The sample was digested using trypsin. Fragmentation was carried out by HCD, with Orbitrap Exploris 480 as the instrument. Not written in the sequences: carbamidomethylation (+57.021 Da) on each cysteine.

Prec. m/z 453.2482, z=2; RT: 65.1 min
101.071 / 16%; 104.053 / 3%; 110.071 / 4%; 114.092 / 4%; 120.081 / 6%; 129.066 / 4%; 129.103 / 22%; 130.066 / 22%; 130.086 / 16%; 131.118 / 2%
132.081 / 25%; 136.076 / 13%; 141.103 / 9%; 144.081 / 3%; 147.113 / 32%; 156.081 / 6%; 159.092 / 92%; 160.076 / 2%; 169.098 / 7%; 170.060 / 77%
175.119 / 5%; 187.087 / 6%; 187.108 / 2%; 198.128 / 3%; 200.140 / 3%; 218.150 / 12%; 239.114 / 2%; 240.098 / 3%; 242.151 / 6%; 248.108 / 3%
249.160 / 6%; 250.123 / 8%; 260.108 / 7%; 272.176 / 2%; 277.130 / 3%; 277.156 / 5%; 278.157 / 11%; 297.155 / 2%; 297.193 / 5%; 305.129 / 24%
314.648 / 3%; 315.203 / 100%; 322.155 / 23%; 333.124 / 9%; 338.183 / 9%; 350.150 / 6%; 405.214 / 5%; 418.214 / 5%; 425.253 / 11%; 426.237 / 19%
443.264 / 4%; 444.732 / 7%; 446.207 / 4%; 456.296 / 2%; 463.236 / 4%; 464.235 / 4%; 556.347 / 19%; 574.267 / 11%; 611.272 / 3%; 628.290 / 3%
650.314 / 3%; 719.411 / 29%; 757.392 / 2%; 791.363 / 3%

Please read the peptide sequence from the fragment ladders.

The precursor m/z of 453.2482 at charge 2+ translates to a neutral mass of 904.482 Da.

The y-ion series, read from the C-terminus, with a start of 19.018 (water plus a proton):
y1 147.113: +128.095 = K
y2 218.150: +71.037 = A
y3 315.203: +97.053 = P
y4 443.264: +128.061 = Q
y5 556.347: +113.083 = L/I
y6 719.411: +163.064 = Y
Interval from the last y ion to the full peptide (MH+): 186.08 = W

b ladder from the N-terminus, baseline proton = 1.007:
b2 350.150: +349.143 = a mass that would fit W + Y
b3 463.236: +113.086 = L/I

The spectrum matches WYLQPAK, whose calculated mass is 904.481 Da. The steps do not tell L from I, so the letters chosen there are not shown by the ladders.

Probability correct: 0.99
Ion assignments: {"101.071": "imm Q", "129.103": "y1-H2O", "130.086": "y1-NH3", "136.076": "imm Y", "141.103": "internal PA-CO", "147.113": "y1", "159.092": "imm W", "169.098": "internal PA", "200.140": "y2-H2O", "218.150": "y2", "242.151": "internal LQ", "249.160": "internal YL-CO", "277.156": "internal YL", "297.155": "internal QPA", "297.193": "y3-H2O", "315.203": "y3", "322.155": "a2", "350.150": "b2", "405.214": "internal YLQ", "425.253": "y4-H2O", "426.237": "y4-NH3", "443.264": "y4", "444.732": "p-NH3 2+", "463.236": "b3", "556.347": "y5", "574.267": "b4-NH3", "719.411": "y6"}